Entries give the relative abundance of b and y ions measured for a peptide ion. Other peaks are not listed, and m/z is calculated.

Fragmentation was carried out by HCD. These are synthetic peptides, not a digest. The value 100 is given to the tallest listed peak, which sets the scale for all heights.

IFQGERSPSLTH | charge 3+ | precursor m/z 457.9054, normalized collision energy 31
156.077 100 y1
257.124 26 y2
261.160 10 b2
277.650 1 y5^2
370.208 2 y3
399.217 3 y7^2
457.241 3 y4
458.238 9 b8^2
492.249 26 y9^2
554.293 6 y5
556.278 48 y10^2
629.812 54 y11^2
983.490 3 y9
1002.500 7 b9

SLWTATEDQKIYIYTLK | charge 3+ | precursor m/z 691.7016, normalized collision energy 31
147.113 29 y1
201.123 52 b2
260.197 24 y2
361.245 21 y3
387.203 7 b3
524.308 29 y4
585.350 7 y9^2
637.392 17 y5
642.864 7 y10^2
707.385 14 y11^2
757.909 43 y12^2
793.427 74 y13^2
800.455 45 y6
843.951 100 y14^2
936.991 69 y15^2
1041.634 7 y8
1169.693 7 y9
1284.720 5 y10

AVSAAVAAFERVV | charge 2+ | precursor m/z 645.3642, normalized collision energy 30
171.113 54 b2
258.145 42 b3
329.182 59 b4
400.219 25 b5
499.287 9 b6
570.325 8 b7
720.404 44 y6
791.441 60 y7
890.509 10 y8
961.547 100 y9
1032.584 17 y10
1073.574 8 b11
1119.616 50 y11

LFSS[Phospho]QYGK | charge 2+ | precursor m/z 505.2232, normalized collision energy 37
147.113 100 y1
204.134 73 y2
261.160 41 b2
367.198 91 y3
495.256 32 y4

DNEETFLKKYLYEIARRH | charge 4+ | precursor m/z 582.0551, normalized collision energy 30
156.077 3 y1
230.077 43 b2
326.704 9 y5^2
359.120 9 b3
391.225 2 y6^2
407.556 2 y9^3
450.254 9 y10^3
472.757 27 y7^2
492.953 7 y11^3
529.299 30 y8^2
530.647 10 y12^3
579.670 21 y13^3
610.830 47 y9^2
613.353 83 y14^3
656.367 76 y15^3
674.878 27 y10^2
699.381 100 y16^3
724.048 1 b17^3
737.395 7 y17^3
738.925 17 y11^2
795.467 9 y12^2
869.002 3 y13^2
919.525 3 y14^2

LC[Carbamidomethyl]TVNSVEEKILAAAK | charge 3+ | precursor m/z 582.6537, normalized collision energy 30
147.113 38 y1
218.150 38 y2
274.122 92 b2
289.187 46 y3
360.224 75 y4
375.170 22 b3
473.308 83 y5
474.238 6 b4
486.790 4 y9^2
579.840 14 y11^2
580.784 5 b10^2
586.392 78 y6
636.862 65 y12^2
686.396 18 y13^2
736.920 100 y14^2
800.424 11 b15^2
816.935 77 y15^2
1160.562 6 b10
1272.716 41 y12

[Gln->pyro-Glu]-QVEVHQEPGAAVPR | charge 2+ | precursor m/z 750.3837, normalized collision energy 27
175.119 4 y1
211.108 2 b2
272.172 24 y2
340.150 9 b3
371.240 6 y3
439.219 2 b4
442.277 5 y4
494.230 2 b9^2
513.314 1 y5
531.278 74 y10^2
570.336 3 y6
576.278 37 b5
580.812 25 y11^2
645.333 5 y12^2
667.389 100 y7
704.336 36 b6
796.431 50 y8
833.379 58 b7
924.490 51 y9
987.453 2 b9
1058.490 2 b10
1061.549 23 y10
1129.527 6 b11
1228.596 15 b12

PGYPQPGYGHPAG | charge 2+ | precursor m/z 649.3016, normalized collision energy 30
147.076 4 y2
155.081 5 b2
244.129 100 y3
318.145 7 b3
378.177 2 y8^2
381.188 4 y4
415.198 1 b4
438.210 5 y5
490.733 9 y10^2
527.741 24 b10^2
543.256 12 b5
576.267 5 b11^2
601.273 2 y6
611.786 12 b12^2
658.294 3 y7
697.330 3 b7
755.347 56 y8
860.394 2 b8
917.415 10 b9
980.458 7 y10
1054.474 47 b10